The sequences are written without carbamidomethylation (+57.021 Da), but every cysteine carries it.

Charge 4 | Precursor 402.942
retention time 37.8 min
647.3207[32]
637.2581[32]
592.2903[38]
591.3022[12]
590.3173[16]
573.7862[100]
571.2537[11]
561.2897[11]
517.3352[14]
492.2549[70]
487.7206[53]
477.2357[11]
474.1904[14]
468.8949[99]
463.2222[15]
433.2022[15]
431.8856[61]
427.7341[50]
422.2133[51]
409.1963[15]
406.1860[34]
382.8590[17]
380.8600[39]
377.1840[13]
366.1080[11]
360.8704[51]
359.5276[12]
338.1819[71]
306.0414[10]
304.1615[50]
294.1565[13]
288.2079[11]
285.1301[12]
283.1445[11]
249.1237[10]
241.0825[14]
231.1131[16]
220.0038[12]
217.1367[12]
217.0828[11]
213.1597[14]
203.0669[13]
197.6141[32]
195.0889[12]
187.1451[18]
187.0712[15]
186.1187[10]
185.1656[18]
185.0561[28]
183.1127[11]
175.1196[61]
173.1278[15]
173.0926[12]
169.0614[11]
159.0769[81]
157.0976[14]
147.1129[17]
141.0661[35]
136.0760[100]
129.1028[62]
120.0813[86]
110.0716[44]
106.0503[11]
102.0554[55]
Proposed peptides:
- DAEFYEHRKEER | 99%
Modifications: none | Elemental formula: C69H101N21O24 | Monoisotopic mass: 1607.7328 Da | Intensity explained: 44% | Protein match: Bifunctional 3'-phosphoadenosine 5'-phosphosulfate synthase 2 (PAPSS2, O95340) | Position in protein: 330-341 | Protein's organism: Homo sapiens | Observed mass: 1607.739 Da | Order not shown by the fragments: D1-A2, H7-K9
Marked peaks: 102.0554 = imm. E, 110.0716 = imm. H, 120.0813 = imm. F, 136.0760 = imm. Y, 159.0769 = a2, 169.0614 = b2-H2O, 175.1196 = y1, 187.0712 = b2, 304.1615 = y2, 382.8590 = y8+++, 427.7341 = y6++, 431.8856 = y9+++, 433.2022 = y3, 492.2549 = y7++, 573.7862 = y8++, 647.3207 = y9++

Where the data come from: This one is from Homo sapiens. The sample: material: colorectal tissue, microdissected cells (FFPE); clinical group: adenoma. The proteins had been digested by trypsin. Fragmented using HCD.